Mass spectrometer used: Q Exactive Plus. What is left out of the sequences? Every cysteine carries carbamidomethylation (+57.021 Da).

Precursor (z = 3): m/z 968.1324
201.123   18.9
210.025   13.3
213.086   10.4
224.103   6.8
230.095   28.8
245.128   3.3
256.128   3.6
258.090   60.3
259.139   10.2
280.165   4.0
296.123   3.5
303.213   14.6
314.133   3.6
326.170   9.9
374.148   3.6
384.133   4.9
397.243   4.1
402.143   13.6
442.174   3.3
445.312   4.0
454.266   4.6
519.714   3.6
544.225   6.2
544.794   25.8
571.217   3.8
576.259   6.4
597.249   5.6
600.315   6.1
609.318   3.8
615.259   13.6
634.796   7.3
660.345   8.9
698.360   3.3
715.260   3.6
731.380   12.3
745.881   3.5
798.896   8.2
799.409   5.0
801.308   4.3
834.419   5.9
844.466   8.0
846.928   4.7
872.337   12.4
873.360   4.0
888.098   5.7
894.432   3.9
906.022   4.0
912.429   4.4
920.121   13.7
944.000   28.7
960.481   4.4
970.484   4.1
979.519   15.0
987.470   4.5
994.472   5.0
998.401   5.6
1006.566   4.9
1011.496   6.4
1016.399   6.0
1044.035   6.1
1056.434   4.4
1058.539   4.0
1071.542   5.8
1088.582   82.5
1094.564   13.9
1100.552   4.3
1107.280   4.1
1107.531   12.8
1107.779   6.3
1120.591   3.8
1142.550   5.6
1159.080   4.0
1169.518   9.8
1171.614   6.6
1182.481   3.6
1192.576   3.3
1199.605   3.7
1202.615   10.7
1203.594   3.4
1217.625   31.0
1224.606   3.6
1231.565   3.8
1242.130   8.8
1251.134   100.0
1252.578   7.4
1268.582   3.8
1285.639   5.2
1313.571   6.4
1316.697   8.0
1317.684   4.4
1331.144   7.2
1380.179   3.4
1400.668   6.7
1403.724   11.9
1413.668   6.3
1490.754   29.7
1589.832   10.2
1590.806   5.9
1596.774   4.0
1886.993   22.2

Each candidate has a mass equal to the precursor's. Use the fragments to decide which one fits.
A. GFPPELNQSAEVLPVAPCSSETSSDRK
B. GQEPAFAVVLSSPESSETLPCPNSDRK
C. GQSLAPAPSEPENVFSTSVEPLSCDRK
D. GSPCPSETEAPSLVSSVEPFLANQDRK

It's D: GSPCPSETEAPSLVSSVEPFLANQDRK.

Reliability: almost certain
Fragment ions: 201.123 [internal-SL]; 224.103 [b3-H2O]; 230.095 [internal-PC-CO]; 245.128 [internal-PF]; 256.128 [internal-APS]; 258.090 [internal-PC]; 296.123 [internal-PSE-H2O]; 303.213 [y2]; 314.133 [internal-PSE]; 326.170 [internal-VEP]; 374.148 [a4]; 384.133 [b4-H2O]; 397.243 [internal-PSLV]; 402.143 [b4]; 442.174 [internal-SPCP]; 544.225 [internal-PSETE]; 544.794 [y9²⁺]; 571.217 [internal-PCPSE]; 600.315 [y10-H2O²⁺]; 609.318 [y10²⁺]; 615.259 [internal-PSETEA]; 660.345 [y5]; 731.380 [y6]; 745.881 [y13²⁺]; 844.466 [y7]; 920.121 [y25³⁺]; 944.000 [y17²⁺]; 979.519 [y18²⁺]; 1016.399 [b10]; 1044.035 [y19²⁺]; 1071.542 [y9-NH3]; 1088.582 [y9]; 1094.564 [y20²⁺]; 1159.080 [y21²⁺]; 1182.481 [b12-H2O]; 1199.605 [y10-H2O]; 1202.615 [y22²⁺]; 1217.625 [y10]; 1242.130 [y23-H2O²⁺]; 1251.134 [y23²⁺]; 1313.571 [b13]; 1316.697 [y11]; 1317.684 [y11+i]; 1331.144 [y24²⁺]; 1403.724 [y12]; 1490.754 [y13]; 1589.832 [y14]; 1886.993 [y17]